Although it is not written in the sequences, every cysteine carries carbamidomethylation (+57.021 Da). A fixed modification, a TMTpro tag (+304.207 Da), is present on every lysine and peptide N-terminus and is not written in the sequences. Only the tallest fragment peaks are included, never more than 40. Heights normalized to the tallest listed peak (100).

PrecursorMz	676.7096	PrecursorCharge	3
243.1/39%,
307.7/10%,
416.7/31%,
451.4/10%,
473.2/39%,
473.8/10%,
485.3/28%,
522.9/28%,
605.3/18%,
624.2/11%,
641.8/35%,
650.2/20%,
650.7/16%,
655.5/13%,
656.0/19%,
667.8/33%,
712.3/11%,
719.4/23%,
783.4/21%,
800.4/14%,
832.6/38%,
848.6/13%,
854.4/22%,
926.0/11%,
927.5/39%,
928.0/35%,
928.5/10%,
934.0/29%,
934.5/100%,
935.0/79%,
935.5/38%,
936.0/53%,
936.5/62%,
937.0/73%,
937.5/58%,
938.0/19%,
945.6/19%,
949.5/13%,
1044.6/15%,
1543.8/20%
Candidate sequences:
* NGENLLVLAGEEPGRR [99%]
Precursor error: -0.7 ppm
Share of listed intensity explained: 33%
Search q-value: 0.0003
Neutral mass: 2027.107 Da
Order not fixed by the main ion series: N1-E3, L8-A9, G10-E11, P13-R15
Labelled peaks:
- y(4)²⁺, 243.1
- y(5)²⁺, 307.7
- b(5)²⁺, 416.7
- y(4), 485.3
- b(7)²⁺, 522.9
- b(3), 605.3
- y(12)²⁺, 655.5
- y(13)²⁺, 712.3
- b(4), 719.4
- y(7)-NH3, 783.4
- y(7), 800.4
- b(5), 832.6
- y(8)-NH3, 854.4
- b(15)²⁺, 928.0
- b(6), 945.6
- b(7), 1044.6
- b(12), 1543.8

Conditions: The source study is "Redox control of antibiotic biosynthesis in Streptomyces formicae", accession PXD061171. Origin (species): Streptomyces formicae. The sample: material: whole-cell biomass; medium: SFM agar; time: 5 days growth. Protease for the digest: trypsin. These are CID spectra acquired on Orbitrap Eclipse. Fragments were measured at unit resolution, so match them within 0.5 m/z.